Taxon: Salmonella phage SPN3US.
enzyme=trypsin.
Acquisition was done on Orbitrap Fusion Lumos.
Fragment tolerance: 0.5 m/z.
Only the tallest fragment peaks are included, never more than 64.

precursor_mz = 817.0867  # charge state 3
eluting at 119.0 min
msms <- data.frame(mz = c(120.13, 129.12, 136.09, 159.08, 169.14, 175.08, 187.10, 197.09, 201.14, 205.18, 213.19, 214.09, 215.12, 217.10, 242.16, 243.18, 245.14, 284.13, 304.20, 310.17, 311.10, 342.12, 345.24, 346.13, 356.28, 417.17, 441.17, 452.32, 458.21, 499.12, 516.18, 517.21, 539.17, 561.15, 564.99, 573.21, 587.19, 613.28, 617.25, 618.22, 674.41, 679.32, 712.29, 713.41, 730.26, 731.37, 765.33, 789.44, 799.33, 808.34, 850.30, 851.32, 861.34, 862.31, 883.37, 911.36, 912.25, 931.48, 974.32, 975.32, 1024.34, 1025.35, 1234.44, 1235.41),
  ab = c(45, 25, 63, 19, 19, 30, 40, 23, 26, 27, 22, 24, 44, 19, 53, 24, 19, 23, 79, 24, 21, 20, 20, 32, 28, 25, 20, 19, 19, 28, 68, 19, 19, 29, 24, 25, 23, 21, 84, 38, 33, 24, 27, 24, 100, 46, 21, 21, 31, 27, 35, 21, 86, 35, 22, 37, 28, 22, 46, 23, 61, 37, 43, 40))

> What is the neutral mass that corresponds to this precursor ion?
2448.238 Da; that is (m/z − 1.00728) times 3.

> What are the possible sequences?
[Gln->pyro-Glu]-QAYAEDLHLPLLQLMLTPDER 0.99

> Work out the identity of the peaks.
175.08  y1 +R
304.20  y2 +E
516.18  y4 +PD
617.25  y5 +T
730.26  y6 +L
861.34  y7 +M
974.32  y8 +L
346.13  b3 +[Gln->pyro-Glu]-QAY
417.17  b4 +A
911.36  b8
1024.34  b9 +L
561.15  b10²⁺ +P
1234.44  b11 +L
674.41  b12²⁺ +L
499.12  y4-NH3
712.29  y6-H2O
883.37  a8
136.09  Imm-Y
517.21  y4 isotope
618.22  y5 isotope
731.37  y6 isotope
862.31  y7 isotope
975.32  y8 isotope
1025.35  b9 isotope
1235.41  b11 isotope

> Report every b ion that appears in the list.
b3, b4, b8, b9, b10, b11 and b12.